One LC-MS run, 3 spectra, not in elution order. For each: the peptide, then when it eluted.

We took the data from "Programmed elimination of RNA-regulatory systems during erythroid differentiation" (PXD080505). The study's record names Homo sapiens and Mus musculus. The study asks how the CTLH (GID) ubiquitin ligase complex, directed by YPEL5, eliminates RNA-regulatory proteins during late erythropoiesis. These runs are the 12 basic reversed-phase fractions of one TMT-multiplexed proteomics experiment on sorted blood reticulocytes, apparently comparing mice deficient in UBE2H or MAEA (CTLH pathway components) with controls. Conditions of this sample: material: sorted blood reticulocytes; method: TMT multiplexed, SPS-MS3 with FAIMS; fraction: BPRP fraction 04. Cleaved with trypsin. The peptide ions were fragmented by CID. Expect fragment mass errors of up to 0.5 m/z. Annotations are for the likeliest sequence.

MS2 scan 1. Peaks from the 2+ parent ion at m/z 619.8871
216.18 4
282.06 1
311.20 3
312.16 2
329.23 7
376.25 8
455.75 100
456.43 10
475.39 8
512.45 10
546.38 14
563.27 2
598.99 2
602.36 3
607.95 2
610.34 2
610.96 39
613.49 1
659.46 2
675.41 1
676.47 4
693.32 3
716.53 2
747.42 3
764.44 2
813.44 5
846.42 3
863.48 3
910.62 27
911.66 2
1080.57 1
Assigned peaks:
455.75: y7 2+
610.96: prec-H2O 2+
910.62: y7
546.38: y3
512.45: y8 2+
376.25: y1
475.39: y2
329.23: b3
813.44: y6
676.47: b7-NH3
216.18: b2
693.32: b7
311.20: b3-H2O
846.42: b9-NH3
863.48: b9
747.42: b8-NH3
563.27: b6-NH3
911.66: y7 isotope
764.44: b8
659.46: y4
716.53: y5
675.41: b7-H2O
Interpretation: QSLPPGLAVK(tmt)
Chance of being right: 99%
Alternatives: nothing close
Recorded at 37.1 min

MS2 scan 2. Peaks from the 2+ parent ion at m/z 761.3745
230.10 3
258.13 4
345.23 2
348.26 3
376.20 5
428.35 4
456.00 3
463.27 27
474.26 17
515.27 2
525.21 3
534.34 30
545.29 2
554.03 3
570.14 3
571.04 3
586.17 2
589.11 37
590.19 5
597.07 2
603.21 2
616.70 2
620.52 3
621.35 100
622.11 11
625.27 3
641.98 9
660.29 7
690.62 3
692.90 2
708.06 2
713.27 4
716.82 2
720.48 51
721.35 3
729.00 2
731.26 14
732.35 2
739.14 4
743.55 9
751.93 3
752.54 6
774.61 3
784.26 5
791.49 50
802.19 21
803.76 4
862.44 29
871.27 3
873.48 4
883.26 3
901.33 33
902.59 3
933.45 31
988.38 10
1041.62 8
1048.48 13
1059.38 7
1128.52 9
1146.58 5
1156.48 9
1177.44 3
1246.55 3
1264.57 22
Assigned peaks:
621.35: y4
720.48: y5
791.49: y6
589.11: b5
901.33: b9
933.45: y8
534.34: y3
862.44: y7
463.27: y2
1264.57: y11
802.19: b8
474.26: b4
731.26: b7
1048.48: y9
988.38: b10
1128.52: b12-H2O
1059.38: b11
660.29: b6
1146.58: b12
376.20: y1
784.26: b8-H2O
590.19: b5 isotope
258.13: b2
713.27: b7-H2O
230.10: a2
571.04: b5-H2O
883.26: b9-H2O
1246.55: y11-H2O
721.35: y5 isotope
456.00: b4-H2O
345.23: b3
732.35: b7 isotope
Interpretation: PC(cam)SEDAAAVSASK(tmt)
Chance of being right: 99%
Alternatives: nothing close
Recorded at 8.7 min

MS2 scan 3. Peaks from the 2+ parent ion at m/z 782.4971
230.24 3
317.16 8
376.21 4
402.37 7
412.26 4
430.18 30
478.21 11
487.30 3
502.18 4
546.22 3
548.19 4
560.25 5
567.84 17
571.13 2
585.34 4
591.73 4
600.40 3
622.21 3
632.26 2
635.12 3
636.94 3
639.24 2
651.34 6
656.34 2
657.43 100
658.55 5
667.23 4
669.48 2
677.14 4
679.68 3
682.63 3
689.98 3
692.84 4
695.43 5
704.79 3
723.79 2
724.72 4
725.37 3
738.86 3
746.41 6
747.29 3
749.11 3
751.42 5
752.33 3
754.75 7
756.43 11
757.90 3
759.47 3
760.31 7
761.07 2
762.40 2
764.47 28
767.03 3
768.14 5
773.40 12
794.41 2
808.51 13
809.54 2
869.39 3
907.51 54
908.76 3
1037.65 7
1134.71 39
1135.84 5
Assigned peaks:
657.43: y4
907.51: b7
1134.71: y9
430.18: b2
567.84: y9 2+
808.51: b6
773.40: prec-H2O 2+
756.43: y5
317.16: b1
1037.65: y8
402.37: a2
695.43: b5
1135.84: y9 isotope
658.55: y4 isotope
560.25: y3
412.26: b2-H2O
376.21: y1
809.54: b6 isotope
Interpretation: (tmt)-SLPPALVPPSK(tmt)
Chance of being right: 99%
Alternatives: nothing close
Recorded at 60.8 min